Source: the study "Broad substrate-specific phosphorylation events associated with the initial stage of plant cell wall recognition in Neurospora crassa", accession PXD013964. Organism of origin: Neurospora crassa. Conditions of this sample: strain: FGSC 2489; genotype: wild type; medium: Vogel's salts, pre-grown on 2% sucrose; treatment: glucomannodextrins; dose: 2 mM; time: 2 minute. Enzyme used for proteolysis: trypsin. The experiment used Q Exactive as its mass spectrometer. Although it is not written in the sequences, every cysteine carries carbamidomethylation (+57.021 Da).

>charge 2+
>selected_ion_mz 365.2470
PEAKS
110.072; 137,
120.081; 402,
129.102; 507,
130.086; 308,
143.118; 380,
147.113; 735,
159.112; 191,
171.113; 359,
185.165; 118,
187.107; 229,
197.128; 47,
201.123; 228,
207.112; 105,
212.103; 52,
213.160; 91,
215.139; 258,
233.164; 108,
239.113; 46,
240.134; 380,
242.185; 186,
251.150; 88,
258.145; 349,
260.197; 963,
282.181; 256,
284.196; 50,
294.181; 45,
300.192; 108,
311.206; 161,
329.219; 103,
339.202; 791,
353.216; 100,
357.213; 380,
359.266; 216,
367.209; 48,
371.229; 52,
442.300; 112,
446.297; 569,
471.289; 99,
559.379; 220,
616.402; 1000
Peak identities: 147.113 y1 | 260.197 y2 | 359.266 y3 | 446.297 y4 | 559.379 y5 | 616.402 y6 | 171.113 b2 | 284.196 b3 | 371.229 b4 | 129.102 y1-H2O | 130.086 y1-NH3 | 242.185 y2-H2O | 215.139 y4-NH3++ | 300.192 y6-NH3++ | 353.216 b4-H2O | 143.118 a2 | 159.112 internal-SV-CO | 185.165 internal-VL-CO | 187.107 internal-SV | 201.123 internal-IS | 213.160 internal-VL | 240.134 internal-GIS-H2O | 258.145 internal-GIS | 357.213 internal-GISV
Ranked matches:
* LGISVLK, almost certain
Modifications: none | Theoretical neutral mass: 728.4796 Da | Mass error: -0.2 ppm | Matched intensity: 75% | Protein: rRNA biogenesis protein RRP5 (NCU06272, Q7SB69) | Measured neutral mass: 728.479 Da | Order taken from the database: none